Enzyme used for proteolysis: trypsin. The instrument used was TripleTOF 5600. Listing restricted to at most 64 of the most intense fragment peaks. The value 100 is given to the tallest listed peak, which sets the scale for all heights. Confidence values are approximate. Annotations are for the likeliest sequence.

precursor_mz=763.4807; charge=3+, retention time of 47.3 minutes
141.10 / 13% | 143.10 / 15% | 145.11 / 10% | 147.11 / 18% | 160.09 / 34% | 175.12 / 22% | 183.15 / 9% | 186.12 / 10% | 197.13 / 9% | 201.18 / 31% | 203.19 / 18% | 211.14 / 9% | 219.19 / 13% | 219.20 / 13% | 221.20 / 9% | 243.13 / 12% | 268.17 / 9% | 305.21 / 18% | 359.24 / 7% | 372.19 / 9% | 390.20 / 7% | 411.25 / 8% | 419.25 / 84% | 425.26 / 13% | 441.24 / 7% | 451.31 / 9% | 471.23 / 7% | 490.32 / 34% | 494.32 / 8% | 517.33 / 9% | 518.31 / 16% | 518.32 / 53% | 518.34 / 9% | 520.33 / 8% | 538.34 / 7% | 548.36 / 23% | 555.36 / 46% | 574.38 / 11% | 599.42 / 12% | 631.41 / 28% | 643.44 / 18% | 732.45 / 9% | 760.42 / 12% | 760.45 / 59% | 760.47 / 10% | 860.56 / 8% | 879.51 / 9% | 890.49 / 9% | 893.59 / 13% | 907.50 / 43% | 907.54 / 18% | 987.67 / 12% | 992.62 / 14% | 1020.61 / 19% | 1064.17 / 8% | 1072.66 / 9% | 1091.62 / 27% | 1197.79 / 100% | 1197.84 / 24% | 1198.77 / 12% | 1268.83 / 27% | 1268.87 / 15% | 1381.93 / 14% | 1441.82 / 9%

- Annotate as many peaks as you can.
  [(1197.79, "y8"), (419.25, "b1"), (760.45, "b4"), (518.32, "b2"), (555.36, "y5"), (907.50, "b5"), (631.41, "b3"), (1268.83, "y9"), (1091.62, "b7"), (175.12, "y1"), (1020.61, "b6"), (305.21, "tag ion"), (907.54, "b11-17^2"), (643.44, "int(PLK[+304.2054])"), (992.62, "b13-17^2"), (1381.93, "y10"), (987.67, "y6"), (372.19, "int(IEF-18)"), (211.14, "int(PL)"), (268.17, "int(PVA)"), (890.49, "b5-17"), (183.15, "int(PL-28)"), (732.45, "a4"), (538.34, "y5-17"), (359.24, "y3"), (390.20, "int(IEF)")]

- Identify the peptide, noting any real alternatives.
  [+304.2054]-NVIEFLAPLK[+304.2054]PVAIR
Confidence: very high

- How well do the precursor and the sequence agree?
  The mass error is -1.7 ppm, as the calculated m/z is 763.4820.

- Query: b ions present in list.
  b1, b2, b3, b4, b5, b6 and b7.